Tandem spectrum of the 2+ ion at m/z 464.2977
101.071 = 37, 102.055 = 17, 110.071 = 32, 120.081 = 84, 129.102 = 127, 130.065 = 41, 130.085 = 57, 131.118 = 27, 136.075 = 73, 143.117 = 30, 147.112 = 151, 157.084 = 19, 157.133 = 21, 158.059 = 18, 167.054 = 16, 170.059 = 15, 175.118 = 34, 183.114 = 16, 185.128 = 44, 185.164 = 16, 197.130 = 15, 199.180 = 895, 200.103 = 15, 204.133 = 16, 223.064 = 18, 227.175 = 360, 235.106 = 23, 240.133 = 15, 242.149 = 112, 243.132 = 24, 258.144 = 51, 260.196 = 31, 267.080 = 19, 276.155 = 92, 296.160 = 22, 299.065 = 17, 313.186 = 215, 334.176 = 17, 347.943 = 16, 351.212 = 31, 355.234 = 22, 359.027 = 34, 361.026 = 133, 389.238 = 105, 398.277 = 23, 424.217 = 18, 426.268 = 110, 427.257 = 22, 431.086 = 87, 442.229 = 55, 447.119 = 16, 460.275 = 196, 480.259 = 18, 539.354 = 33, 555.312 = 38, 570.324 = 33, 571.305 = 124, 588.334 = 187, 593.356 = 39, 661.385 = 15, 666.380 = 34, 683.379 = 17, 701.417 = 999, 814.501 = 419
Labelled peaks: {"y1 +K": 147.112, "y2 +E": 276.155, "y3 +L": 389.238, "y4 +A": 460.275, "y5 +Q": 588.334, "y6 +L": 701.417, "y6^2": 351.212, "y7 +L": 814.501, "b2 +IL": 227.175, "b5 +LQA": 539.354, "y1-H2O": 129.102, "y1-NH3": 130.085, "y2-H2O": 258.144, "y5-H2O": 570.324, "y5-NH3": 571.305, "a2": 199.180, "internal-AL-CO": 157.133, "internal-AL": 185.128, "internal-QA": 200.103, "internal-LQ": 242.149, "internal-LE": 243.132, "internal-LQA": 313.186, "internal-LLQ": 355.234, "internal-LLQA": 426.268, "internal-QALE": 442.229, "imm(Q)": 101.071, "imm(E)": 102.055}
Peptide call: ILLQALEK
Est. probability: 99%
PTMs: none
Mass error: +0.8 ppm
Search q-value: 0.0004
Order taken from the database: none

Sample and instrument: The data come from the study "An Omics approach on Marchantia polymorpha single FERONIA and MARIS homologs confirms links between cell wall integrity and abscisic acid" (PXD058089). Biological source: Marchantia polymorpha. Conditions of this sample: run type: fraction series; material: thallus with rhizoids; pooled conditions: Tak-1, Tak-2, Mpfer-1, Mpmri-1; extract: strong cation exchange fractionation; fraction: SCX fraction 7. Enzymatic digestion was performed using trypsin. Fragment spectra were generated by HCD and measured on Q Exactive Plus.